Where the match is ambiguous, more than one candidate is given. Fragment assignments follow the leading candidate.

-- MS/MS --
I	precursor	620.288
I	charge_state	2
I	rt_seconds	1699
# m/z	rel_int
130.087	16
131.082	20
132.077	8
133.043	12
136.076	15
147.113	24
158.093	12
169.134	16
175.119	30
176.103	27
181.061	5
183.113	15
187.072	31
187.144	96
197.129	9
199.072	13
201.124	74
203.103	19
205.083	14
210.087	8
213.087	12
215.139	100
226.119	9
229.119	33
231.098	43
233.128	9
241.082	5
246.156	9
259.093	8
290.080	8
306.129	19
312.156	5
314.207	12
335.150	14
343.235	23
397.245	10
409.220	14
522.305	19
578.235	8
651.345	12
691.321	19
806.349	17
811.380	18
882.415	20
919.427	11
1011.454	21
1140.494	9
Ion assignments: 133.04 (Imm-C(cam)), 136.08 (Imm-Y), 158.09 (y1-17), 175.12 (y1), 201.12 (a2), 229.12 (b2), 246.16 (y2), 409.22 (y3), 522.31 (y4), 651.35 (y5), 811.38 (y6), 882.42 (y7), 1011.45 (y8), 1140.49 (y9)
Best match: VEEAC(+57.02)EIYAR
How sure: 99%
Molecular formula: C52H82N14O19S
Monoisotopic mass: 1238.5601 Da
Cleavages seen: 9 of 9
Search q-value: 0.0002
From protein: NSF attachment protein alpha (NAPA, F7DE75)
Residues: 131-140
Protein's organism: Equus caballus
Stretches of unproven order: none

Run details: The sample material stems from Equus caballus. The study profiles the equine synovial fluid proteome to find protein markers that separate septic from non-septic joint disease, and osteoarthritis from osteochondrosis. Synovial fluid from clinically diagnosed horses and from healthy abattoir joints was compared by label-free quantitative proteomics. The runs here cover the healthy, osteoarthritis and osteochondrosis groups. Sample details: material: synovial fluid; health: healthy; collection: post mortem, abattoir; extract: ProteoMiner low-abundance protein enrichment, on-bead tryptic digest. The protein sample was treated with trypsin for digestion. The experiment used Q Exactive as its mass spectrometer.